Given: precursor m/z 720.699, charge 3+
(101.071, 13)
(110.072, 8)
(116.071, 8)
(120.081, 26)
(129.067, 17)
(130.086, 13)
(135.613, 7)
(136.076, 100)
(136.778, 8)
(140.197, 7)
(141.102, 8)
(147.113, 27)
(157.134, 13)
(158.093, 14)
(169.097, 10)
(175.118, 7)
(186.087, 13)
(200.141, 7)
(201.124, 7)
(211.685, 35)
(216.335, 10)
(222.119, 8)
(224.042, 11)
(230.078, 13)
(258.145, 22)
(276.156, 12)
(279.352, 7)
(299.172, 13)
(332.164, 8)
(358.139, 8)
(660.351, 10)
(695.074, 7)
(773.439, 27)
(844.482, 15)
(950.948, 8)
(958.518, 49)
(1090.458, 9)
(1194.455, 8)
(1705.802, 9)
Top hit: GANDDITPAYALNALE[Methyl]QIEK
Certainty: low
Neutral mass: 2159.075 Da
Peak identities: 101.07 a2, 129.07 b2, 130.09 y1-NH3, 136.08 imm. Y, 141.10 internal PA-CO, 147.11 y1, 158.09 internal AN-CO, 169.10 internal PA, 186.09 internal AN, 230.08 internal ND, 258.15 y2-H2O, 276.16 y2, 299.17 internal ALN, 332.16 internal PAY, 358.14 b4, 660.35 y5, 773.44 y6, 844.48 y7, 958.52 y8

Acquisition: Sample organism: Bacillus subtilis subsp. subtilis str. 168. Experimental condition: strain: 168. Proteins were digested with trypsin. Which instrument? Q Exactive.